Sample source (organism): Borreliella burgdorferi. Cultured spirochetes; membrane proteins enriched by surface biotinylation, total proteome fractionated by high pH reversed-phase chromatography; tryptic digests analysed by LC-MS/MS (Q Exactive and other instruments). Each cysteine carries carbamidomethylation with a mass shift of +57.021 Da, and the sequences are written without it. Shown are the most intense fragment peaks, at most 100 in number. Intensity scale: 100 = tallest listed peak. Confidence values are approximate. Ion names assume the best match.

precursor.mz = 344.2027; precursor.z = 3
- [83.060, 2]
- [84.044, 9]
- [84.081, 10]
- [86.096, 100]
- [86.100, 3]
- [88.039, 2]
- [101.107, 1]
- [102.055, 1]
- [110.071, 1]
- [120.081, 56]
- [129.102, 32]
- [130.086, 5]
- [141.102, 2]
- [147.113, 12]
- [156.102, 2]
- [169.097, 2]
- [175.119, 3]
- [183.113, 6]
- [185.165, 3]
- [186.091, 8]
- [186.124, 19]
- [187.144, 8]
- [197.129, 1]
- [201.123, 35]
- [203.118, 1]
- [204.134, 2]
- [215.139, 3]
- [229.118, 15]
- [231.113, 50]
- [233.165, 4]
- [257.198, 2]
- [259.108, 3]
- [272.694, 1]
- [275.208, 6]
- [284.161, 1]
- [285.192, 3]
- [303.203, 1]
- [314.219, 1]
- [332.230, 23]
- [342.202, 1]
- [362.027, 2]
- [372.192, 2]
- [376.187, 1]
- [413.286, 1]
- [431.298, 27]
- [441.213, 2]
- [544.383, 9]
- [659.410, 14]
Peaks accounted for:
m/z 147.113: y1
m/z 275.208: y2
m/z 332.230: y3
m/z 431.298: y4
m/z 544.383: y5
m/z 272.694: y5 2+
m/z 659.410: y6
m/z 259.108: b2
m/z 372.192: b3
m/z 129.102: y1-H2O
m/z 130.086: y1-NH3
m/z 257.198: y2-H2O
m/z 314.219: y3-H2O
m/z 413.286: y4-H2O
m/z 84.044: a1
m/z 231.113: a2
m/z 186.124: internal GK
m/z 201.123: internal LD-CO
m/z 229.118: internal LD
m/z 285.192: internal VGK
m/z 342.202: internal LDI
m/z 376.187: internal FLD
m/z 84.081: imm. K-NH3
m/z 86.096: imm. L/I
m/z 88.039: imm. D
m/z 101.107: imm. K
m/z 102.055: imm. E
m/z 120.081: imm. F
Potential peptides: {"[-18.0106]-EFLDIVGKK": "99%"}
Modifications: cyclisation to pyroglutamate on the N-terminus; Molecular formula: C49H79N11O13; Monoisotopic mass: 1029.5859 Da; Mass error: +0.4 ppm; Bond coverage: 7 of 8